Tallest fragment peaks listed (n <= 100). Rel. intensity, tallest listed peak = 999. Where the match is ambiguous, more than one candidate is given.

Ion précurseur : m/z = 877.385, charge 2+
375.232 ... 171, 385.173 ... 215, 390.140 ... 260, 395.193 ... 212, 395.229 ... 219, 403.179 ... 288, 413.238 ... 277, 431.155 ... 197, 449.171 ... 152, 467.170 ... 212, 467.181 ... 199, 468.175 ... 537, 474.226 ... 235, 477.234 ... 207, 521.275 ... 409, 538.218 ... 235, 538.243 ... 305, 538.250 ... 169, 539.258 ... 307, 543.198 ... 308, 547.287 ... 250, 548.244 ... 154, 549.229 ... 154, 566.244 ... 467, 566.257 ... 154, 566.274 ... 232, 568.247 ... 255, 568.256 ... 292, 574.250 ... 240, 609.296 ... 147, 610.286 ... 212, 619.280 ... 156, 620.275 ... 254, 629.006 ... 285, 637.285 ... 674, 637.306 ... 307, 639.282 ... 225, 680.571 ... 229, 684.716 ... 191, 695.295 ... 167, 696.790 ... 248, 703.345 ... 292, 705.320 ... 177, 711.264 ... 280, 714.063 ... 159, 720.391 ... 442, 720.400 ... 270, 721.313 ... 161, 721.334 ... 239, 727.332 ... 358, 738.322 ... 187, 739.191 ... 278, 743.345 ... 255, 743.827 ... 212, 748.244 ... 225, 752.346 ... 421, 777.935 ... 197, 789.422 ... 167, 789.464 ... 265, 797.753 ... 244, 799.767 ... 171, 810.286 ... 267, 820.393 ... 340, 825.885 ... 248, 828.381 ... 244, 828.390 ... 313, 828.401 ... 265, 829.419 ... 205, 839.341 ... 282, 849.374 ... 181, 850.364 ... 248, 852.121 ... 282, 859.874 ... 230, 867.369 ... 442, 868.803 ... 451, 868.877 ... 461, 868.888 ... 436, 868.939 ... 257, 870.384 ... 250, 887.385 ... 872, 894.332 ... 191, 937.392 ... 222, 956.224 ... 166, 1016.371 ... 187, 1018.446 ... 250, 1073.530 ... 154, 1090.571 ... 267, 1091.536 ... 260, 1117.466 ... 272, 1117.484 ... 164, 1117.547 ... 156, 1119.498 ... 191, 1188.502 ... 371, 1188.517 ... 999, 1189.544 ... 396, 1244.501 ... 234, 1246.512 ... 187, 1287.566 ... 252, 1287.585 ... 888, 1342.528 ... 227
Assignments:
395.229	y3
403.179	int. SSEV
449.171	b4-H2O
467.181	b4
477.234	int. LDFT
538.250	a5
548.244	b5-H2O
566.244	b5
619.280	b6-H2O
637.285	b6
703.345	y13-H3PO4^2
720.391	y6
738.322	b7
743.827	y13-NH3^2
752.346	y13^2
789.422	y7-H3PO4
828.390	parent-H3PO4^2
849.374	b8-H2O
867.369	b8
868.877	parent-NH3^2
887.385	y7
1016.371	b9-H2O
1117.484	y9
1188.517	y10
1244.501	b11
1287.585	y11
ID: YSSEVATES(+79.97)PLDFTK
Posterior probability: 0.99
Formula: C74H113N16O31P; Matched intensity: 33%; Bond coverage: 9 of 14; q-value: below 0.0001; From protein: Nucleolar complex protein 3 homolog (NOC3L, Q8WTT2); Species: Homo sapiens; Neutral mass: 1752.755 Da

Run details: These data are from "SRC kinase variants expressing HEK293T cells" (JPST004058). Origin (species): Homo sapiens. Sample details: strain: HEK293T; material: cell lysate; extract: TiO2 phosphopeptide enrichment. The peptides result from digestion with trypsin.